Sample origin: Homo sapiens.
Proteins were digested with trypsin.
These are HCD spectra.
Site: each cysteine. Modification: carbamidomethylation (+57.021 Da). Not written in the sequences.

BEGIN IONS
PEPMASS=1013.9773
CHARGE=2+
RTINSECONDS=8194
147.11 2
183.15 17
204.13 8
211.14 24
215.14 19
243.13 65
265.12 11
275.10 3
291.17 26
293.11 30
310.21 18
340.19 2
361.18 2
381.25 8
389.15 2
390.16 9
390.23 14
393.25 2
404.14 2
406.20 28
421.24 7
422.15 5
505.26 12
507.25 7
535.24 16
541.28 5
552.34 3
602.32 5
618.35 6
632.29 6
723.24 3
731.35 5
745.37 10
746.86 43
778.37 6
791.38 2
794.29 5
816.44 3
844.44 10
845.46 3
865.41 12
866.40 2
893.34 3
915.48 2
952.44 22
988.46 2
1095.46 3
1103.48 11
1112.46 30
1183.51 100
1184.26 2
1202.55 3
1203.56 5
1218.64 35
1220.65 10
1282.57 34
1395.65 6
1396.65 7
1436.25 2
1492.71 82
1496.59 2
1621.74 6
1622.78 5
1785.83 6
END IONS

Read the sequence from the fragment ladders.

Precursor record: m/z 1013.9773 | charge 2+ | neutral mass 2025.940 Da.

y-ion ladder, read starting at the C-terminus, from H2O plus a proton (19.018):
y1 147.11: +128.09 = K
y2 204.13: +57.02 = G
y3 291.17: +87.04 = S
y4 390.23: +99.06 = V
y5 505.26: +115.03 = D
y6 618.35: +113.09 = L/I
y7 778.37: +160.02 = C(+57.02)
y8 865.41: +87.04 = S
y9 952.44: +87.03 = S
y10 1112.46: +160.02 = C(+57.02)
y11 1183.51: +71.05 = A
y12 1282.57: +99.06 = V
y13 1395.65: +113.08 = L/I
y14 1492.71: +97.06 = P
y15 1621.74: +129.03 = E
Between the last y ion and the whole peptide (MH+): 405.21 = a gap (residues unknown)

b ions, from the N-terminus, starting at a proton (1.007):
b2 243.13: +242.12 = maybe E + L/I, or K + N; order not shown
b3 406.20: +163.07 = Y
b4 535.24: +129.04 = E
b5 632.29: +97.05 = P
b6 745.37: +113.08 = L/I
b7 844.44: +99.07 = V
b8 915.48: +71.04 = A

These steps get as far as (242.12 Da)YEPLVACSSCLDVSGK, leaving the gaps open. Any L could be I.

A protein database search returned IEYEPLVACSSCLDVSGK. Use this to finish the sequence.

The gap of 242.12 is IE, calculated 242.127.
Its calculated mass is 2025.939 Da, and the precursor gives 2025.940.

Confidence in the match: very strong
Peak identities: 147.11 [y(1)]; 204.13 [y(2)]; 291.17 [y(3)]; 390.23 [y(4)]; 505.26 [y(5)]; 618.35 [y(6)]; 778.37 [y(7)]; 865.41 [y(8)]; 952.44 [y(9)]; 1112.46 [y(10)]; 1183.51 [y(11)]; 1282.57 [y(12)]; 1395.65 [y(13)]; 1492.71 [y(14)]; 746.86 [y(14)^2]; 1621.74 [y(15)]; 243.13 [b(2)]; 406.20 [b(3)]; 535.24 [b(4)]; 632.29 [b(5)]; 745.37 [b(6)]; 844.44 [b(7)]; 915.48 [b(8)]; 215.14 [a(2)]; 507.25 [a(4)]; 183.15 [internal-PL-CO]; 211.14 [internal-PL]; 265.12 [internal-EY-CO]; 275.10 [internal-EY-H2O]; 293.11 [internal-EY]; 310.21 [internal-PLV]; 340.19 [internal-EPL]; 381.25 [internal-PLVA]; 389.15 [internal-CLD]; 390.16 [internal-YEP]; 422.15 [internal-EYE]; 541.28 [internal-PLVAC]; 1396.65 [y(13) 13C]